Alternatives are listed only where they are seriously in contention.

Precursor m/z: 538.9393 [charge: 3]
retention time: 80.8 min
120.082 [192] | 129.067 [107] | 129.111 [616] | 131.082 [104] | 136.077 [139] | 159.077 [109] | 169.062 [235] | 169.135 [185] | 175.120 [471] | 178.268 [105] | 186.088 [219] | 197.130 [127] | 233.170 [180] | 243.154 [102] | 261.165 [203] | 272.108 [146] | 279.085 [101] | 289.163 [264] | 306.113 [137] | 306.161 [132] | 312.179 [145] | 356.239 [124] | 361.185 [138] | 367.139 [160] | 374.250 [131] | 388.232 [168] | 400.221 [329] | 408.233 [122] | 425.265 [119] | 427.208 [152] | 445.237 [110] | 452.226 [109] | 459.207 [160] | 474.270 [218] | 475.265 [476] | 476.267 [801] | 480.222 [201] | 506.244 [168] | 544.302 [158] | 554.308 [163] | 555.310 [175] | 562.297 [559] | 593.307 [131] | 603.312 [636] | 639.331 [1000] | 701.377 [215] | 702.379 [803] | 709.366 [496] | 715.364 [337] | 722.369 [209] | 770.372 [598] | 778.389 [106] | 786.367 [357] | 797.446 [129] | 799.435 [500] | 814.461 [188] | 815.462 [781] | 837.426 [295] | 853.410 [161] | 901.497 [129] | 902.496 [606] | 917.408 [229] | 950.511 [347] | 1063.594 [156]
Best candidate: GQGDGHIIQFSSVGGR - 0.99
Chemical formula: C68H107N23O23
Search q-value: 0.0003
From protein: Probable short-chain dehydrogenase protein (RHE_CH03007, Q2K5W2)
Protein positions: 124-139
What each peak is:
ion	m/z
Imm-F	120.082
b2-NH3	169.062
y1	175.120
b2	186.088
y3	289.163
int(GDGH)	367.139
y4	388.232
y5	475.265
y6	562.297
y7	709.366
y14++	715.364
b8	778.389
y8	837.426
y9	950.511
y10	1063.594
Apparently also in the isolation window: ASM[+15.9949]MYGLMR [z=2] - b2 159.077, b3 306.113, y2 306.161, y4 476.267, y5 639.331, y6 770.372, y7 917.408

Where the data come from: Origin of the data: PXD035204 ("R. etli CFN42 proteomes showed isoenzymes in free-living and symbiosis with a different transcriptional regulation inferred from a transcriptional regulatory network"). Sample origin: Rhizobium etli CFN 42. Conditions of this sample: strain: CFN42; material: bacteroids from root nodules; setting: symbiosis with Phaseolus vulgaris; time: 18 days post-inoculation. Digestion: trypsin. Fragmentation was carried out by HCD, with LTQ as the instrument.